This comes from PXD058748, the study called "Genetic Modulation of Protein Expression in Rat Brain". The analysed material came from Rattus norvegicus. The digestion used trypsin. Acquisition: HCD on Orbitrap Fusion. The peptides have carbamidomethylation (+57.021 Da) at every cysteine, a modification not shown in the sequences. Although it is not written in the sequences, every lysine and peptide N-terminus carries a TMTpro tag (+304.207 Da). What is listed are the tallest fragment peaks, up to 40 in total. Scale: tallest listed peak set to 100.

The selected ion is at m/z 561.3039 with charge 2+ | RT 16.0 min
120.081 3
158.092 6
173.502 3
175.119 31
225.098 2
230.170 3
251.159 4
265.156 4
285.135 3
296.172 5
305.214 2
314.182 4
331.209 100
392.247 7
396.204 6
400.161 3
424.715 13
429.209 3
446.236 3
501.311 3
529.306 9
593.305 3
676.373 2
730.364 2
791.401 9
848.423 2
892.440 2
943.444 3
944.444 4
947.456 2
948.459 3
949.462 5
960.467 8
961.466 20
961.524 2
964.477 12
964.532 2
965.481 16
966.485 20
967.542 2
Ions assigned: 175.119 y1 +R | 331.209 y3 +GV | 446.236 y4 +D | 593.305 y5 +F | 730.364 y6 +H | 392.247 b1 +S | 529.306 b2 +H | 676.373 b3 +F | 791.401 b4 +D | 396.204 b4++ | 848.423 b5 +G | 424.715 b5++ | 158.092 y1-NH3 | 314.182 y3-NH3 | 429.209 y4-NH3 | 501.311 a2 | 285.135 internal HF | 400.161 internal HFD | 120.081 immonium F | 305.214 cleaved tag
Top hit: SHFDGVR (confidence 99%)
Modified residues: only the fixed ones
Error: -1.6 ppm
Matched intensity: 64%
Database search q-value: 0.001
Source protein: Striatin-3 (Strn3, P58405)
Species: Rattus norvegicus
Measured neutral mass: 1120.593 Da